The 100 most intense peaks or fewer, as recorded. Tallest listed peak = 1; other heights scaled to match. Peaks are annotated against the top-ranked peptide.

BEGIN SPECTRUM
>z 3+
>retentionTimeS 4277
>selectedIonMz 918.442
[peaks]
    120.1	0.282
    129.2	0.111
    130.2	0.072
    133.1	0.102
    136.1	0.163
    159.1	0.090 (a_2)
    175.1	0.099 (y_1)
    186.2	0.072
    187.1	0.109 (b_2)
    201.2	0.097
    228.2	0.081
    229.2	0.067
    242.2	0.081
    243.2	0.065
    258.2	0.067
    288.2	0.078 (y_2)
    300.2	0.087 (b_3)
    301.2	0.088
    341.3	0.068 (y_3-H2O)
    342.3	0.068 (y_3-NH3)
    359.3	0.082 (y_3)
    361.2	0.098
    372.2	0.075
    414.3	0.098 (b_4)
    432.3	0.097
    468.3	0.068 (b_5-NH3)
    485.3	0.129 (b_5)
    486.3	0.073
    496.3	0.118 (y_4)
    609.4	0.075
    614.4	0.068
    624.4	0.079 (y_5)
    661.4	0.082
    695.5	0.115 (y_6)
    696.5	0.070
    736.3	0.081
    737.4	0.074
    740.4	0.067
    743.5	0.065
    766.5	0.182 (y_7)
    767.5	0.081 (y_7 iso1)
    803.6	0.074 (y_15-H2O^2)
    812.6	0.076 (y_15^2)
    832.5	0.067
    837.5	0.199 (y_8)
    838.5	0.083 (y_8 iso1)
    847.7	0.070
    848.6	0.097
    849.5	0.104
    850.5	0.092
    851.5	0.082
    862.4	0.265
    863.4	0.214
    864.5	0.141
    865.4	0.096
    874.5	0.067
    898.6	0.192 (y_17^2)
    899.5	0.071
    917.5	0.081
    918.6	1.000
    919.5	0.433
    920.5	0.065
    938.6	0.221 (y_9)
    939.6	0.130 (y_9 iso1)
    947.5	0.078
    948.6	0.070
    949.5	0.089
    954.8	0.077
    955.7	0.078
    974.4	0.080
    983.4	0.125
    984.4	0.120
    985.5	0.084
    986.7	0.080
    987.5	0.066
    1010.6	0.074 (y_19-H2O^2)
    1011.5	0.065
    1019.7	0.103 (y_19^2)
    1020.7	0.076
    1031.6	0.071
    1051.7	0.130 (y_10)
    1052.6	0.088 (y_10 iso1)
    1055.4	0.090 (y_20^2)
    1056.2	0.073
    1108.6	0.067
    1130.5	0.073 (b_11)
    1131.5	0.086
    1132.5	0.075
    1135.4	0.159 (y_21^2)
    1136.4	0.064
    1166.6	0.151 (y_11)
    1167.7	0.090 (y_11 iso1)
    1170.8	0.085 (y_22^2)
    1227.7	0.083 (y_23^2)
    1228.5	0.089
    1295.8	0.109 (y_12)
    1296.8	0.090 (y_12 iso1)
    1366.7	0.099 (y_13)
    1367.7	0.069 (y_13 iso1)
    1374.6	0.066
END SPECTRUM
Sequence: DAINAC[+57.0215]AEITAQEAEDLTAAAQHALR - 0.99
Elemental formula: C113H185N35O43S | Theoretical neutral mass: 2752.3086 Da | Share of listed intensity explained: 37% | Taxon: Exaiptasia diaphana | Observed mass: 2752.304 Da | Residues whose order the peaks leave open: D1-A2, E8-I9, T10-A11, Q12-E13

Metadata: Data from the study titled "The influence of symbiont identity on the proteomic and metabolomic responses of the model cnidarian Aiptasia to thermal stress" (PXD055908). The sample is from Exaiptasia diaphana. Experimental condition: material: host tissue fraction (symbionts removed). For digestion, trypsin was used. Recorded with HCD fragmentation (instrument: Orbitrap Fusion Lumos). Fragment m/z values are accurate only to about 0.5.